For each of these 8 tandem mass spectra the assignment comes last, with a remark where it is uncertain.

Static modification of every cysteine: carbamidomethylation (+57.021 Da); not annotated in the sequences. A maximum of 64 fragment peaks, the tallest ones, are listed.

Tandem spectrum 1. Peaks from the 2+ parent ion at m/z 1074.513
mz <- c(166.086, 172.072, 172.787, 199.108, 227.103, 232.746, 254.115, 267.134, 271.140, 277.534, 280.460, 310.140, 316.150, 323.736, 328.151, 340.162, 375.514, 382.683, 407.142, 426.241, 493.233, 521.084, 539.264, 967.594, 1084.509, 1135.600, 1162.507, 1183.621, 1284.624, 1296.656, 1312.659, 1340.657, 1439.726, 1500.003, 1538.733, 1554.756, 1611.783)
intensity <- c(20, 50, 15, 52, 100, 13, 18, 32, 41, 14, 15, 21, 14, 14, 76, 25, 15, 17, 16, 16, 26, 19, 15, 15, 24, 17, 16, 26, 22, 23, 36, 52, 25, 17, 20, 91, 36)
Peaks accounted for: y1 +F = 166.086, y2 +T = 267.134, y4 +PE = 493.233, b2 +NG = 172.072, b3 +V = 271.140, b12 = 1340.657, b13 +V = 1439.726, b14 +D = 1554.756, b3-NH3 = 254.115, b4-H2O = 340.162, a12 = 1312.659, int(TPE-H2O) = 310.140, int(VDT) = 316.150, int(TPE) = 328.151
Sequence: NGVSINNEQRVEVDTPETF - high, 90%
Modifications: none | Source protein: DUF1080 domain-containing protein (pqn-52, G4SL51) | Residues: 197-215

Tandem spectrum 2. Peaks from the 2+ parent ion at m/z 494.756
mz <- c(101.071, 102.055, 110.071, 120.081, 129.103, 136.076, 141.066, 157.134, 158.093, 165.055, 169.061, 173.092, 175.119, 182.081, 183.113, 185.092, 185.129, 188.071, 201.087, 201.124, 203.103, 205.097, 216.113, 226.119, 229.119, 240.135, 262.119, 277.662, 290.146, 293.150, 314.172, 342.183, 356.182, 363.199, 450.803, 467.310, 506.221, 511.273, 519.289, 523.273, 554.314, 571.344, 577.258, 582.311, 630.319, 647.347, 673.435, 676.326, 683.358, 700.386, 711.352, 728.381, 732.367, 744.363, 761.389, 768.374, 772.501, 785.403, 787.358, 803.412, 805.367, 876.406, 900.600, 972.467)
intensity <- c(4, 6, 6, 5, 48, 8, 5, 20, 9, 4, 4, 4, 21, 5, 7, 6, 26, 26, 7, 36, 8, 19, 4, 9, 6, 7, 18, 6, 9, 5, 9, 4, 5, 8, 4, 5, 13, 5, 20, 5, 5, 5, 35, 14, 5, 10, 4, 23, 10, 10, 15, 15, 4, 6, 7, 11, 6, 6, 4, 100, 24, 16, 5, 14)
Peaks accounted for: none made
Sequence: no confident match

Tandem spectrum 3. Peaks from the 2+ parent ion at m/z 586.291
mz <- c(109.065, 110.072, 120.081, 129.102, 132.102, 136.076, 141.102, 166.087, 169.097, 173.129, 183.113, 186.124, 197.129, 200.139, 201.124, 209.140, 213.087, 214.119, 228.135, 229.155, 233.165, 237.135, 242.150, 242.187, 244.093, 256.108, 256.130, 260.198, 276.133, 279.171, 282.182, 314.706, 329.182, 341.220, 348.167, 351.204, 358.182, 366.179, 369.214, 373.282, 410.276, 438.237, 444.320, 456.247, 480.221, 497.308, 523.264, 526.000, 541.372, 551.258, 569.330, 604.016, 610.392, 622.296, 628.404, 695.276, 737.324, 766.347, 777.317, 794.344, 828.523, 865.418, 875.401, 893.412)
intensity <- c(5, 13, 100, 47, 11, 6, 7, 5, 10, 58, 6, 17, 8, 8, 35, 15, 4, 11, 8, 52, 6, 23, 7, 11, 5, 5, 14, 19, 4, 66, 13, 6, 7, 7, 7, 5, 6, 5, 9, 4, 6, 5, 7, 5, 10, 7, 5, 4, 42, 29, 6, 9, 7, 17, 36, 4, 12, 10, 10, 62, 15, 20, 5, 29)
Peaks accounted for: y1 +L = 132.102, y2 +F = 279.171, b2 +HV = 237.135, b3 +E = 366.179, b4 +N = 480.221, b5 +A = 551.258, b5++ = 276.133, b6 +A = 622.296, b7 +D = 737.324, b8 +G = 794.344, b9 +V = 893.412, b3-H2O = 348.167, b8-NH3 = 777.317, b9-H2O = 875.401, a2 = 209.140, a5 = 523.264, a8 = 766.347, a9 = 865.418, int(EN) = 244.093, Imm-H = 110.072, Imm-F = 120.081
Sequence: HVENAADGVFL - very high, 99%
Modifications: none | Source protein: tRNA (adenine(58)-N(1))-methyltransferase catalytic subunit TRMT61A (CELE_W02A11.1, G5EGR8) | Residues: 173-183

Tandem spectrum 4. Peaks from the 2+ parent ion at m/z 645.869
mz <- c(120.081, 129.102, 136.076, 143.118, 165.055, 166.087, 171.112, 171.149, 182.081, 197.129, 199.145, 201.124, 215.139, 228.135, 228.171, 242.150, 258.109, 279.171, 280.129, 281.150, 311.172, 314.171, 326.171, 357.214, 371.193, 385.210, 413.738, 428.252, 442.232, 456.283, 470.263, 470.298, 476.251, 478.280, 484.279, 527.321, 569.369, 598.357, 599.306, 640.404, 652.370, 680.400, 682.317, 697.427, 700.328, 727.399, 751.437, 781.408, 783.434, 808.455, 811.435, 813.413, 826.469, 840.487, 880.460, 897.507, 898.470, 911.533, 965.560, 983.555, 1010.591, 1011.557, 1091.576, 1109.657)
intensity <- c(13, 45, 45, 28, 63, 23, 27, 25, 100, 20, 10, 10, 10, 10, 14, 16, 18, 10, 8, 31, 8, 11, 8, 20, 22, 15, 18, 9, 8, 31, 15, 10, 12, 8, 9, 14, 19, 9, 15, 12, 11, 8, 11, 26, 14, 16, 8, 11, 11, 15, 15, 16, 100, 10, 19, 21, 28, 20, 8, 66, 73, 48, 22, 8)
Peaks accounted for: y1 +Y = 182.081, y2 +V = 281.150, b2 +VK = 228.171, b3 +E = 357.214, b4 +V = 456.283, b5 +L = 569.369, b6 +Q = 697.427, b7 +E = 826.469, b7++ = 413.738, b9 +IA = 1010.591, b10 +V = 1109.657, b6-NH3 = 680.400, b7-H2O = 808.455, int(EIA) = 314.171, int(LQE) = 371.193, int(QEIA) = 442.232, int(EVLQ) = 470.263, int(KEVL) = 470.298, int(LQEI) = 484.279, Imm-Y = 136.076
Sequence: VKEVLQEIAVY - very high, 98%
Modifications: none | Source protein: General transcription factor IIF subunit 2 (gtf-2f2, Q8MYM8) | Residues: 227-237

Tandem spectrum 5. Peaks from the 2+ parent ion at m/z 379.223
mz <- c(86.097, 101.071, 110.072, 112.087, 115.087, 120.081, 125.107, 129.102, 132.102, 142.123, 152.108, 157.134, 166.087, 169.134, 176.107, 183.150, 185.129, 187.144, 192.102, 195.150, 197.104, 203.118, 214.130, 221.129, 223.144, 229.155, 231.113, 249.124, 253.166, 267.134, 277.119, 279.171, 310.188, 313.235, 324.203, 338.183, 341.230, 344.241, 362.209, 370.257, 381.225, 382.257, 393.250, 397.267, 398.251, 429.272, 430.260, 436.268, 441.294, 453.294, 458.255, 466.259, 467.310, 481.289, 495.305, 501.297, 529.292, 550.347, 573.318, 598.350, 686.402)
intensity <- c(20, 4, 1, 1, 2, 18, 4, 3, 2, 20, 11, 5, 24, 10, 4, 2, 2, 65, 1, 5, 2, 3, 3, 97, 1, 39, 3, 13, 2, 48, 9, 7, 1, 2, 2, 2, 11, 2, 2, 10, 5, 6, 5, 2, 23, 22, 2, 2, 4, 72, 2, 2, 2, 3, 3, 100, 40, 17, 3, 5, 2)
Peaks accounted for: y1 +L = 132.102, y2 +P = 229.155, y5 +RGM = 573.318, y6 +L = 686.402, b2 +AL = 185.129, b3 +R = 341.230, b4 +G = 398.251, b5 +M = 529.292, b3-NH3 = 324.203, b4-NH3 = 381.225, a2 = 157.134, a3 = 313.235, a4 = 370.257, a5 = 501.297, Imm-L/I = 86.097, Imm-R-NH3 = 112.087
Sequence: ALRGMPL - high, 90%
Modifications: none

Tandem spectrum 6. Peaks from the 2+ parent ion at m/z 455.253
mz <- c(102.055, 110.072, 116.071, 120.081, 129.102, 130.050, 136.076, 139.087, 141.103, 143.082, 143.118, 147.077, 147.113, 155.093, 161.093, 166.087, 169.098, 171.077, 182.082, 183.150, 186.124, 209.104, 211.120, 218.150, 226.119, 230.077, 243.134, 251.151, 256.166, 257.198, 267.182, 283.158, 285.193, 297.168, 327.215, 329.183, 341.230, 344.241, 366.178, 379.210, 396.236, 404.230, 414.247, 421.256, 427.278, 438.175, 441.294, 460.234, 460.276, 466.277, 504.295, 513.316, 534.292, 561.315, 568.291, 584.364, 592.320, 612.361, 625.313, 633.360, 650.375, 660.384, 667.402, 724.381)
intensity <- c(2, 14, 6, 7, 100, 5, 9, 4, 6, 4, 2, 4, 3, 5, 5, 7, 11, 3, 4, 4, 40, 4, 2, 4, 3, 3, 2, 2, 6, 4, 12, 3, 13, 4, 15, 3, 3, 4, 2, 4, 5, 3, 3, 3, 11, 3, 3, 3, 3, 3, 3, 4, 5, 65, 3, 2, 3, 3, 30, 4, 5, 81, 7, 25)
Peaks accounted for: y1 +F = 166.087, y3 +RV = 421.256, y4 +M[+15.9949] = 568.291, y5 +G = 625.313, y6 +V = 724.381, b2 +GK = 186.124, b3 +V = 285.193, y3-NH3 = 404.230, y4-CH4SO = 504.295, y5-CH4SO = 561.315, y6-CH4SO = 660.384, b2-NH3 = 169.098, b3-H2O = 267.182, a3 = 257.198, int(VGM[+15.9949]R) = 460.234, Imm-F = 120.081
Sequence: GKVGM[+15.9949]RVF - high, 95%
Modifications: oxidation on M5 | Source protein: Large ribosomal subunit protein uL15 (rpl-27a, Q9BKU5) | Residues: 54-61

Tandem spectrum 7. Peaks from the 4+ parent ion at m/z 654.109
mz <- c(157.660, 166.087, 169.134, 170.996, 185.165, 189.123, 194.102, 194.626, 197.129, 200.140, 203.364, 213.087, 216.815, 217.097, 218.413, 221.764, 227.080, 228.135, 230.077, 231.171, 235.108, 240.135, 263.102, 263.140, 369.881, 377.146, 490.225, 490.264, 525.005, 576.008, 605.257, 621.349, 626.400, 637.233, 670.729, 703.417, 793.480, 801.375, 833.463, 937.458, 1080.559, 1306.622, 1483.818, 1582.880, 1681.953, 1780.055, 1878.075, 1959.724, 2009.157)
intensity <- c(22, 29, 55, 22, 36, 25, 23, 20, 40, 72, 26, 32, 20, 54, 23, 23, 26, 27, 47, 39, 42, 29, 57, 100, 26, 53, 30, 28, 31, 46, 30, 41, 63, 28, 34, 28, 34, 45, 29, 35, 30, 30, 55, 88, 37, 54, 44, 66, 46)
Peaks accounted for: y2 +VL = 231.171, y18 = 2009.157, b2 +FD = 263.102, b3 +N = 377.146, b4 +I = 490.225, b5 +D = 605.257, b7 +PV = 801.375, a2 = 235.108
Sequence: FDNIDPVVEGVEKQESKKQVLVL - high, 90%
Modifications: none | Source protein: F-ATPase gamma subunit (CELE_Y69A2AR.18, Q95XJ0) | Residues: 77-99

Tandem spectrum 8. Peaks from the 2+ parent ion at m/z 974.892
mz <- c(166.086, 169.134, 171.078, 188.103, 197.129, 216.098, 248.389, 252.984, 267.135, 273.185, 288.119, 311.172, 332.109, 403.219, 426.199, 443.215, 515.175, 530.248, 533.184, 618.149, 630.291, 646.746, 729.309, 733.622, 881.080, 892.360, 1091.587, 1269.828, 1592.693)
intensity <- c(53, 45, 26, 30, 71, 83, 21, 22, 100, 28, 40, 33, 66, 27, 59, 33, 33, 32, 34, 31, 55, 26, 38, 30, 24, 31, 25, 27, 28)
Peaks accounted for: y1 +F = 166.086, y2 +T = 267.135, b2 +NT = 216.098, b5 +DSD = 533.184, b7 +PV = 729.309, b5-H2O = 515.175, a2 = 188.103, int(ATD) = 288.119, int(TDD) = 332.109
Sequence: NTDSDPVYEQATDDMTF - high, 90%
Modifications: none | Source protein: Mitochondrial scaffolding protein 1 (mics-1, Q22638) | Residues: 13-29

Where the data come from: Sample from Caenorhabditis elegans. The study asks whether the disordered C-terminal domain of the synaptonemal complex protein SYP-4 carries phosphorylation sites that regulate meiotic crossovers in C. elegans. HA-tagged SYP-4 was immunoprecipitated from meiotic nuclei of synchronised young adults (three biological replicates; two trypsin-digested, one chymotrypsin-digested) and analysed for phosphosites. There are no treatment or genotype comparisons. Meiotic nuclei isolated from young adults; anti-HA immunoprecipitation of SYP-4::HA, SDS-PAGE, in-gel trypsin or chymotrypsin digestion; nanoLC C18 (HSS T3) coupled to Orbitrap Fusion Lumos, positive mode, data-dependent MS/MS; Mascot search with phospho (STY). Proteins were digested with chymotrypsin.